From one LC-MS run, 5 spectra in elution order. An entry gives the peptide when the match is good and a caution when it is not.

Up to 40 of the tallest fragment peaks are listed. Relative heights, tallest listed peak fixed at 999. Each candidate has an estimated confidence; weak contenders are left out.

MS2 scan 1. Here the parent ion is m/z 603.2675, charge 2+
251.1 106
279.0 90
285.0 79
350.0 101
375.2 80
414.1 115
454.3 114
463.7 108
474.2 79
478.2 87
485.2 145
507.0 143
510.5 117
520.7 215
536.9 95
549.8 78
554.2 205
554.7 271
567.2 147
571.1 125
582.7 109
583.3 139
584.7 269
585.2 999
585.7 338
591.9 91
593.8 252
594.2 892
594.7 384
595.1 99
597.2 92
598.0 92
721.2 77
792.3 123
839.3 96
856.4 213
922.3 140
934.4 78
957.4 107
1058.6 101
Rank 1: QADVADQQTTE
Posterior probability: 0.99
Modified residues: none; Organism: Mus musculus; Specificity: one end was not made by the enzyme
Peak assignments:
* 350.0 = y3
* 478.2 = y4
* 721.2 = y6
* 792.3 = y7
* 414.1 = b4
* 485.2 = b5
* 856.4 = b8
* 957.4 = b9
* 1058.6 = b10
* 583.3 = b6-NH3
* 839.3 = b8-NH3
* 594.2 = prec-H2O 2+

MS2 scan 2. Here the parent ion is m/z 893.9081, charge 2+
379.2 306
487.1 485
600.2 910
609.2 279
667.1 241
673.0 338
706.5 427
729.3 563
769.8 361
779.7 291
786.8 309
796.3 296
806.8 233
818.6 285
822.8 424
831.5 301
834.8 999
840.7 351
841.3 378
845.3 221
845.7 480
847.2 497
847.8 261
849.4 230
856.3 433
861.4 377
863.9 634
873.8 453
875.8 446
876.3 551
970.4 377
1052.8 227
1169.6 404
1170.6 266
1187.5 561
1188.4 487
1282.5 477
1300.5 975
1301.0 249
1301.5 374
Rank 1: QADVADQQTTELPAENG
Posterior probability: 0.45
Peak assignments:
* 487.1 = y5
* 729.3 = y7
* 1187.5 = y11
* 856.3 = b8
* 1300.5 = b12
* 1282.5 = b12-H2O
* 600.2 = y6 or b6
* 1188.4 = y11 13C

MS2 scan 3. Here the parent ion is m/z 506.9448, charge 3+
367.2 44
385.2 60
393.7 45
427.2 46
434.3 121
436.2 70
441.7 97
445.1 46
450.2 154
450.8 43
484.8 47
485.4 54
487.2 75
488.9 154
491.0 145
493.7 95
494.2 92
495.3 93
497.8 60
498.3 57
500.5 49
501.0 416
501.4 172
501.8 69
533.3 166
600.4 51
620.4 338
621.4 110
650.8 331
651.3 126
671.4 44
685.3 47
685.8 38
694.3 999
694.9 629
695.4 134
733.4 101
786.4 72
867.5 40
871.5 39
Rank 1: MSDKPLNLSVSLSK
Posterior probability: 0.90
Modified residues: none; Organism: Mus musculus; Specificity: one end was not made by the enzyme
Peak assignments:
* 434.3 = y4
* 533.3 = y5
* 620.4 = y6
* 733.4 = y7
* 367.2 = y7 2+
* 650.8 = y12 2+
* 694.3 = y13 2+
* 786.4 = b7
* 393.7 = b7 2+
* 450.2 = b8 2+
* 493.7 = b9 2+
* 484.8 = b9-H2O 2+
* 501.0 = prec-H2O 3+
* 621.4 = y6 13C

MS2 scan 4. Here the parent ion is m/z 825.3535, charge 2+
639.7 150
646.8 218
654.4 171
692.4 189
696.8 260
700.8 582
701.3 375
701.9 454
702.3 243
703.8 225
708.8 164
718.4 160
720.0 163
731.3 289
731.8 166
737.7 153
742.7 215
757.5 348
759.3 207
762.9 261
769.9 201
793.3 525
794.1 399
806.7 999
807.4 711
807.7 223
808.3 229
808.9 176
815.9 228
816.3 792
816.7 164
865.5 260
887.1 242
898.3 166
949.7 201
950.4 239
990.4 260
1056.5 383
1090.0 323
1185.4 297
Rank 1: TSFEEGTGECEVFSK
Posterior probability: 0.80
Peak assignments:
* 898.3 = y8
* 1056.5 = y10
* 1185.4 = y11
* 731.3 = y13 2+
* 816.3 = prec-H2O 2+

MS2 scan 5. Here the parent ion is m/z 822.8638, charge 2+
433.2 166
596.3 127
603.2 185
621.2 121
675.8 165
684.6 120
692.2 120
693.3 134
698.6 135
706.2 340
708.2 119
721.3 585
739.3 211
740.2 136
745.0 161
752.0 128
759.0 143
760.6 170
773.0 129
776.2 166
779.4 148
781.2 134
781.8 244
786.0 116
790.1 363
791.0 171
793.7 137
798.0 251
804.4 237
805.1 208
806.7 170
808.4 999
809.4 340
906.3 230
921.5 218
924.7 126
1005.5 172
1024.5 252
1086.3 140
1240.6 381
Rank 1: EFGASECISPQDFSK
Posterior probability: 0.90
Modified residues: none; Organism: Mus musculus
Peak assignments:
* 721.3 = y6
* 808.4 = y7
* 921.5 = y8
* 1024.5 = y9
* 1240.6 = y11
* 621.2 = b6
* 603.2 = b6-H2O
* 706.2 = b7-H2O
* 809.4 = y7 13C

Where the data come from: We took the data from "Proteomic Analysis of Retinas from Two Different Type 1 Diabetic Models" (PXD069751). Taxonomy: Mus musculus. The study compares retinal proteomes of two mouse models of type 1 diabetic retinopathy, the genetic Ins2 Akita model and streptozotocin-induced diabetes, each against age-matched wild-type controls about 16 weeks after diabetes onset. Sample details: material: retina. The peptides result from digestion with trypsin. Instrument: Orbitrap Eclipse (fragmentation by CID). Expect fragment mass errors of up to 0.5 m/z.